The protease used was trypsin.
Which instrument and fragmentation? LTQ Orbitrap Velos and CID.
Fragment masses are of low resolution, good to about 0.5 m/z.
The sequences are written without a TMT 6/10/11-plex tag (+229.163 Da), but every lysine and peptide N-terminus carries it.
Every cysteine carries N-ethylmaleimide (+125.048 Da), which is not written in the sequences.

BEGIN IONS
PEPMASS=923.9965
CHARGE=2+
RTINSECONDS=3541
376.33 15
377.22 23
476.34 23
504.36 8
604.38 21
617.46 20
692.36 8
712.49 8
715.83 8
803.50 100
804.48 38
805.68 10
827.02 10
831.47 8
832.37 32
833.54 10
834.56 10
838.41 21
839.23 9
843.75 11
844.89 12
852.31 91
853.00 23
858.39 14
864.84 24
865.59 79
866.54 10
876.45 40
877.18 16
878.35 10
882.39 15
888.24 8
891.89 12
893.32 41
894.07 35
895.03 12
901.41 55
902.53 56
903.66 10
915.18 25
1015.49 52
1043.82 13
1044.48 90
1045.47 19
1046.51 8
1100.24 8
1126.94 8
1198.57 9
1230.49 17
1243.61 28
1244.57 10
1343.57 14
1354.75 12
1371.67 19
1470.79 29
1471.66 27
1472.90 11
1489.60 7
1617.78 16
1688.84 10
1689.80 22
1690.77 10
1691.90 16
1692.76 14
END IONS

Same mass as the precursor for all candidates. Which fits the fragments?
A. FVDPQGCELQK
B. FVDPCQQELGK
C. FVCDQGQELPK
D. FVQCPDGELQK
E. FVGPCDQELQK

D fits best. b and y ions with a match: 10 for A, 8 for B, 8 for C, 15 for D and 11 for E.

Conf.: near certain
Explained peaks:
376.33	y_1
504.36	y_2
617.46	y_3
803.50	y_5
1015.49	y_7
1243.61	y_8
1371.67	y_9
1470.79	y_10
377.22	b_1
476.34	b_2
604.38	b_3
832.37	b_4
1044.48	b_6
1230.49	b_8
1343.57	b_9
915.18	parent-H2O++
804.48	y_5 isotope
833.54	b_4 isotope
1045.47	b_6 isotope
1244.57	y_8 isotope